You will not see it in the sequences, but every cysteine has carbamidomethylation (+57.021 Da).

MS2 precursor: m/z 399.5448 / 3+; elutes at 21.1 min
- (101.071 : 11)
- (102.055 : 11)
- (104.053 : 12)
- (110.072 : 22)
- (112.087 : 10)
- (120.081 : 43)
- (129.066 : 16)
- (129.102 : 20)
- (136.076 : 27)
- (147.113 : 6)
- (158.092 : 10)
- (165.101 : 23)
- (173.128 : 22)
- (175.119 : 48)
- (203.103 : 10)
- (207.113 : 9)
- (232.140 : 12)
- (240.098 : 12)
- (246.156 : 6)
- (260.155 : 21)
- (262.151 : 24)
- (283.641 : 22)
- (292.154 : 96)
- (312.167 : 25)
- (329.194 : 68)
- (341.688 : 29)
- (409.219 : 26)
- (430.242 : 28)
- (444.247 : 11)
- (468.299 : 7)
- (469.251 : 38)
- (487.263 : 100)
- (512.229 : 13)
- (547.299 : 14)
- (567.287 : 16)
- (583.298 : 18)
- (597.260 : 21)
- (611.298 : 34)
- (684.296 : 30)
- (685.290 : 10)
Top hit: AGVHM(+15.99)VVGTPGR (firm, 98%)
Monoisotopic mass: 1195.6132 Da
Error: -0.5 ppm
Bond coverage: 8 of 11
From protein: RNA helicase (BN1205_001330, A0A0F7VFL4)
Residues: 156-167
Organism: Toxoplasma gondii
Observed mass: 1195.613 Da
Peak assignments:
ion	m/z
y5	487.263
y3	329.194
y1	175.119
y5-H2O	469.251
b6	611.298
y4	430.242
y3-NH3	312.167
y3++	165.101
H immonium	110.072
b2	129.066
b6-CH4SO	547.299
b5	512.229
M immonium	104.053
y2	232.140
a2	101.071
y1-NH3	158.092
R-NH3 immonium	112.087
y4-NH3++	207.113

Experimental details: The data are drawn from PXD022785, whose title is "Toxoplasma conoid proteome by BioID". The specimen is from Toxoplasma gondii RH. Conditions of this sample: strain: RH Δku80 TATi; material: tachyzoites; treatment: biotin; dose: 150 µM; time: 24 h; medium: ED1 medium in human foreskin fibroblasts; extract: streptavidin pulldown. The digestion used trypsin. The spectra were recorded on Q Exactive.